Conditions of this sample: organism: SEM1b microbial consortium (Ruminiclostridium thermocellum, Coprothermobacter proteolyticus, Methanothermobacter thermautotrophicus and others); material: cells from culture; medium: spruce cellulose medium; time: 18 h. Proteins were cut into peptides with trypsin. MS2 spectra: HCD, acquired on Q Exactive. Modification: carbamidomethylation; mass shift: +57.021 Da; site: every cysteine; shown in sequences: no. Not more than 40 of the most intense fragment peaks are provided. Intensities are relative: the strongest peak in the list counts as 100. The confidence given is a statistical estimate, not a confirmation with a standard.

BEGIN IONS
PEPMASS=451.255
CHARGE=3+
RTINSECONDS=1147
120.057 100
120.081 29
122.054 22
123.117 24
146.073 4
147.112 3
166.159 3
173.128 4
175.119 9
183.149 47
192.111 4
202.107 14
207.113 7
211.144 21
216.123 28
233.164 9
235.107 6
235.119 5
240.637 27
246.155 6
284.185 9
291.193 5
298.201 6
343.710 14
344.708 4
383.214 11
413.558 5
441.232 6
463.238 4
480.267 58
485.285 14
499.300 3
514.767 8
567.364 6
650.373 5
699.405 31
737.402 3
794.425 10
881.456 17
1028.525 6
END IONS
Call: LPIFSGSGLPHAR, almost certain
Formula: C62H98N18O16; Share of listed intensity explained: 49%; Backbone bonds with an ion: 11 of 12; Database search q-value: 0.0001; Organism: Coprothermobacter proteolyticus; Precursor neutral mass: 1350.743 Da
Labelled peaks: [(175.119, "y1 +R"), (246.155, "y2 +A"), (383.214, "y3 +H"), (192.111, "y3^2"), (480.267, "y4 +P"), (240.637, "y4^2"), (650.373, "y6 +GL"), (737.402, "y7 +S"), (794.425, "y8 +G"), (881.456, "y9 +S"), (441.232, "y9^2"), (1028.525, "y10 +F"), (514.767, "y10^2"), (413.558, "y12^3 +PI"), (211.144, "b2 +LP"), (463.238, "y4-17"), (183.149, "a2"), (207.113, "int. FS-28"), (235.107, "int. FS"), (235.119, "int. PH"), (120.081, "Imm-F")]